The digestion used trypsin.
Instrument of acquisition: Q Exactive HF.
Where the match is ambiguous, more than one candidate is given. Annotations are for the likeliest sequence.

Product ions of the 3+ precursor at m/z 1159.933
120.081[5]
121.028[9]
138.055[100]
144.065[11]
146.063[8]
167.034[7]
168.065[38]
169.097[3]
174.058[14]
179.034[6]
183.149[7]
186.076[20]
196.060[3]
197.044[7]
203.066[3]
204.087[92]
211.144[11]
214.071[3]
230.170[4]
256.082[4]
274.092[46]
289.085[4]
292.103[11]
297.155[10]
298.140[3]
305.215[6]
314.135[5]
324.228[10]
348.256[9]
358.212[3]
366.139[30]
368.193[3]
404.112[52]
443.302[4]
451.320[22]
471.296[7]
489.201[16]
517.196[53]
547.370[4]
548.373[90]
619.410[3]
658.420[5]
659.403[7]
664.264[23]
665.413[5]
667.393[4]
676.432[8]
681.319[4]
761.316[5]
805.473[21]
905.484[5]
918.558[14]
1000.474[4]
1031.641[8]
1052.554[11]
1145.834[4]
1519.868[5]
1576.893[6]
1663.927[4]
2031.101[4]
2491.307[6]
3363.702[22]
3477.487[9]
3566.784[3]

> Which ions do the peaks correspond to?
y1 = 451.320 | y2 = 548.373 | y3 = 676.432 | y4 = 805.473 | y5 = 918.558 | y6 = 1031.641 | y10 = 1519.868 | y11 = 1576.893 | y12 = 1663.927 | y16 = 2031.101 | y20 = 2491.307 | b1 = 174.058 | b2 = 289.085 | b3 = 404.112 | b4 = 517.196 | b5 = 664.264 | b6 = 761.316 | y3-H2O = 658.420 | y3-NH3 = 659.403 | a1 = 146.063 | a4 = 489.201 | internal PAQ = 297.155 | internal EPA = 298.140 | internal PSE = 314.135 | internal PLI = 324.228 | internal LFP = 358.212 | internal PAQA = 368.193 | internal LFPL = 471.296 | Imm-F = 120.081 | intact tag = 305.215

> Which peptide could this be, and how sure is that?
[Acetyl]-MDDLFPLIFPSEPAQASGPYVEIIEQPK[TMTpro] 99%

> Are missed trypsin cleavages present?
Zero missed sites.